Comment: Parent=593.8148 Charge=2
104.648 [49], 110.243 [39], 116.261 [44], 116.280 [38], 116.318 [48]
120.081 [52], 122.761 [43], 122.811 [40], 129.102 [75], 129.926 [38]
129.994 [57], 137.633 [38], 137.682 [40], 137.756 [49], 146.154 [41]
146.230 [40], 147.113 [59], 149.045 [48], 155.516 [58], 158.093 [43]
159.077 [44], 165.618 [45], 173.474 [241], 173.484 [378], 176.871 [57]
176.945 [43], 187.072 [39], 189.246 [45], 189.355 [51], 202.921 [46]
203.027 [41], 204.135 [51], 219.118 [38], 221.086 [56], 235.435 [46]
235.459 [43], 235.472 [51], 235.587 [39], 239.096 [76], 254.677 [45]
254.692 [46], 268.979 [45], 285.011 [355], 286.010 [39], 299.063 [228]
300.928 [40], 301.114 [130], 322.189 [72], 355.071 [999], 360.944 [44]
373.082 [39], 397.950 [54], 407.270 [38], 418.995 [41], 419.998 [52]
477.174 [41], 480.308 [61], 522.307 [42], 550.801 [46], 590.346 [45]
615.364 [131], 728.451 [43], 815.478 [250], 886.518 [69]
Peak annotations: 147.113 is y1; 407.270 is y3; 615.364 is y5; 728.451 is y6; 815.478 is y7; 886.518 is y8; 187.072 is b2; 301.114 is b3; 129.102 is y1-H2O; 159.077 is a2; 120.081 is Imm-F
Proposed sequence: ADNASLAHLFK
Probability: 99%
Modified residues: none
Elemental formula: C53H83N15O16
Precursor error: +0.7 ppm
Backbone bonds with an ion: 7 of 10
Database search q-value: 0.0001
Protein: Glyceraldehyde-3-phosphate dehydrogenase (gap-2, Q72A53)
Organism: Nitratidesulfovibrio vulgaris

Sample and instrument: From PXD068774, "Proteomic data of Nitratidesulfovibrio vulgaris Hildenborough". Sampled organism(s): Nitratidesulfovibrio vulgaris str. Hildenborough. Experimental condition: strain: Hildenborough DSM 644; material: whole cell pellet; treatment: no sulfamethoxazole; dose: 0 µM; medium: hydrogen, acetate, sulfate; time: day 31, late stationary phase; extract: tryptic digest of crude extract. Enzyme: trypsin. Instrument: Orbitrap Fusion (fragmentation by HCD).